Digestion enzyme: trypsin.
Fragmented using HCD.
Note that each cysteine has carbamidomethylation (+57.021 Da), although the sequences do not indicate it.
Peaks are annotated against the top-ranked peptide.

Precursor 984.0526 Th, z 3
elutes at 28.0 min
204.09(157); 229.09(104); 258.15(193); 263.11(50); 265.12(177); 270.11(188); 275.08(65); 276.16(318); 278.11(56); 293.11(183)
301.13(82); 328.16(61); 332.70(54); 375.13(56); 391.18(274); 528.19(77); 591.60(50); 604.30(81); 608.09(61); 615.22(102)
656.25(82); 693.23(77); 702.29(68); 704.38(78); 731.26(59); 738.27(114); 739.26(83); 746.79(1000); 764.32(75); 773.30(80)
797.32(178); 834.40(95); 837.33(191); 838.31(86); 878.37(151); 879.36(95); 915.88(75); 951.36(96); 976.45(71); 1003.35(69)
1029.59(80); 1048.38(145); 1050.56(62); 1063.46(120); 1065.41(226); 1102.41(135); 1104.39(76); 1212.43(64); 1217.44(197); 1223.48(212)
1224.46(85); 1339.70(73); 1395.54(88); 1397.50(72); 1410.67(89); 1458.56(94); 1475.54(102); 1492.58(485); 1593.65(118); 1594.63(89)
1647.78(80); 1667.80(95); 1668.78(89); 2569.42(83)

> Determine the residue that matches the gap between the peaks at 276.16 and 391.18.
The step is 115.02; aspartate (D) has residue mass 115.03 and matches it.

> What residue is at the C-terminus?
Lysine, written K.

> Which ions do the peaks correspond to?
746.79 -> y13^2; 1492.58 -> y13; 276.16 -> y2; 391.18 -> y3; 1065.41 -> b10; 1223.48 -> y10; 258.15 -> y2-H2O; 837.33 -> b8; 270.11 -> int. PGD; 293.11 -> b2; 797.32 -> y14^2; 265.12 -> a2; 878.37 -> y7; 1048.38 -> b10-NH3; 1063.46 -> y9; 1593.65 -> y14; 738.27 -> y13-NH3^2; 229.09 -> int. NN; 615.22 -> int. PGDCGQ; 1475.54 -> y13-NH3; 951.36 -> b9; 1458.56 -> b13; 1594.63 -> b15-H2O; 1395.54 -> y12; 604.30 -> y5; 764.32 -> y6; 275.08 -> int. NC; 328.16 -> int. NVN; 278.11 -> int. NY

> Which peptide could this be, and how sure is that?
YEGCGGNVNNYETPGDCGQNCNVDEK
Reliability: 99%

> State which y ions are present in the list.
y2, y3, y5, y6, y7, y9, y10, y12, y13 and y14.

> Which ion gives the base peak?
m/z 746.79 is labelled y13^2, which refers to the last 13 residues (PGDCGQNCNVDEK), charge 2+.

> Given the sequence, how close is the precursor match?
Calculated m/z: 984.0485; error: +4.2 ppm.

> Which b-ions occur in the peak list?
b2, b8, b9, b10 and b13.